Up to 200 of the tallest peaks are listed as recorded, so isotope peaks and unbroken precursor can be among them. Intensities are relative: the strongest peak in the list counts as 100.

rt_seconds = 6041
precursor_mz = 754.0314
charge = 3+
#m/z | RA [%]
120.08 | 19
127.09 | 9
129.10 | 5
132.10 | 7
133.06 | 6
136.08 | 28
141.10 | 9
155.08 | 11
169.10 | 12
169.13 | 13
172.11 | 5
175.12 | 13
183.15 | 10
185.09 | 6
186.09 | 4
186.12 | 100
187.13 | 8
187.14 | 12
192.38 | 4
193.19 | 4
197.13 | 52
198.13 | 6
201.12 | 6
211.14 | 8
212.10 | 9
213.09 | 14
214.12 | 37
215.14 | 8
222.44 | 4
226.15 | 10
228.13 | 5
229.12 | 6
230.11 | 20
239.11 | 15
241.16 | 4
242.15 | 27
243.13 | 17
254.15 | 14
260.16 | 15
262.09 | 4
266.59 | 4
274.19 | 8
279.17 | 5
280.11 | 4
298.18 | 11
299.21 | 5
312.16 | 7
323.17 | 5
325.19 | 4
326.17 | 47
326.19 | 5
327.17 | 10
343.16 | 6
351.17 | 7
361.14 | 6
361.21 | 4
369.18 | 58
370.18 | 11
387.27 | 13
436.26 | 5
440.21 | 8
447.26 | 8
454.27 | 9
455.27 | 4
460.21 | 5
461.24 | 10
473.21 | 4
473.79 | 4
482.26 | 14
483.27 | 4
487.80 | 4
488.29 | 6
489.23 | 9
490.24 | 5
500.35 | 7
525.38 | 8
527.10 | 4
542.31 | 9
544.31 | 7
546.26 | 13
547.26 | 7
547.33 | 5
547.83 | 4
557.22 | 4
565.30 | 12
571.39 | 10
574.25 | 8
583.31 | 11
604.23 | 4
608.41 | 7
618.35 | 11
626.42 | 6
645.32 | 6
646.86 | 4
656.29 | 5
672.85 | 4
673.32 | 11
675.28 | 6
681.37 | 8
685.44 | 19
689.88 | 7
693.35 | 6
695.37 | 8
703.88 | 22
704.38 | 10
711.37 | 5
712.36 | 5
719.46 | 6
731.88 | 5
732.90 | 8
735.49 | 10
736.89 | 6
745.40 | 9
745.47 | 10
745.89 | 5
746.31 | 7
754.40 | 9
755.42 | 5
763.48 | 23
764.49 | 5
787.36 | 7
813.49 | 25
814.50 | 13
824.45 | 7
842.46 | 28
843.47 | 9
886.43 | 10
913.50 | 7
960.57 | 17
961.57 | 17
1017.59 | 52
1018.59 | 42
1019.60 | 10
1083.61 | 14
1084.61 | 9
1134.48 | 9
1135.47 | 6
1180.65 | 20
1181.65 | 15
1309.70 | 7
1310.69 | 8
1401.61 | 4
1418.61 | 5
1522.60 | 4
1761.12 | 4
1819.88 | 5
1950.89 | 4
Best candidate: NVSTGDVNVEM(+15.99)NAAPGVDLTQL
Chance of being right: 90%
Mods: oxidation on M11
Formula: C93H154N26O37S
Calculated monoisotopic mass: 2259.0689 Da
Matched intensity: 29%
Backbone bonds with an ion: 10 of 21
Neutral mass: 2259.072 Da
Peptide ends: one end was not made by the enzyme
Explained peaks: 132.10 y1, 260.16 y2, 361.21 y3, 842.46 y8, 913.50 y9, 214.12 b2, 574.25 b6, 673.32 b7, 787.36 b8, 886.43 b9, 1418.61 b14, 242.15 y2-18, 243.13 y2-17, 824.45 y8-18, 557.22 b6-17, 656.29 b7-17, 1401.61 b14-17, 186.12 a2, 546.26 a6, 645.32 a7, 254.15 internal PGV, 325.19 internal APGV, 343.16 internal NVE, 361.14 internal STGD, 369.18 internal PGVD, 482.26 internal PGVDL, 187.13 a2+i, 370.18 internal PGVD+i, 483.27 internal PGVDL+i, 547.26 a6+i, 843.47 y8+i

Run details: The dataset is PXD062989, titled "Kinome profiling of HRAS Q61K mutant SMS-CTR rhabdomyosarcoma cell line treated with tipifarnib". This one is from Homo sapiens. enzyme=trypsin. Acquired on Q Exactive HF with HCD.